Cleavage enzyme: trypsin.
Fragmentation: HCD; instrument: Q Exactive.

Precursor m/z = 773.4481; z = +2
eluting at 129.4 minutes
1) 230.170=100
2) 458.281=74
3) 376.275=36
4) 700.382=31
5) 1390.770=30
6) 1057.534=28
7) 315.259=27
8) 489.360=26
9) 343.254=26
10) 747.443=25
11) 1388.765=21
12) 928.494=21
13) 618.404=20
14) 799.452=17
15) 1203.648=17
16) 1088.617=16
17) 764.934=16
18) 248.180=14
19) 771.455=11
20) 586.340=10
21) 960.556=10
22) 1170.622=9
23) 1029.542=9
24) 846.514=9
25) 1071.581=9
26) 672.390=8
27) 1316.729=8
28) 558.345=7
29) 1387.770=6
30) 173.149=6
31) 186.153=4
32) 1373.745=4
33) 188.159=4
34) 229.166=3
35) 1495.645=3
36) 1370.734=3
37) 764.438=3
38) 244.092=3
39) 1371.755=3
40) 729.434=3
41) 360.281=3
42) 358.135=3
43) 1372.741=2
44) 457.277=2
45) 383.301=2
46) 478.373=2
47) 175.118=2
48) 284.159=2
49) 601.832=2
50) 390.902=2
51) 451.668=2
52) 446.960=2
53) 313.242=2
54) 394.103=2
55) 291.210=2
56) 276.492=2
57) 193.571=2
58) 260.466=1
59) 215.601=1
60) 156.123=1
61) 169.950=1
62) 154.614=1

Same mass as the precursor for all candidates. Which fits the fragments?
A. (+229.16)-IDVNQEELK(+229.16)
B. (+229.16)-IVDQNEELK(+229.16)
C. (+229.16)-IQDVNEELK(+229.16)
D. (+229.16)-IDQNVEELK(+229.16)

Option D, (+229.16)-IDQNVEELK(+229.16).

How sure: near certain, 99%
What each peak is:
mz,ion
230.170,tag ion
244.092,int(DQ)
315.259,a1
343.254,b1
358.135,int(DQN)
376.275,y1
458.281,b2
489.360,y2
558.345,a3
586.340,b3
618.404,y3
672.390,a4
700.382,b4
729.434,y4-H2O
747.443,y4
764.438,precursor-H2O++
764.934,precursor-NH3++
771.455,a5
799.452,b5
846.514,y5
928.494,b6
960.556,y6
1029.542,a7
1057.534,b7
1071.581,y7-NH3
1088.617,y7
1170.622,b8
1203.648,y8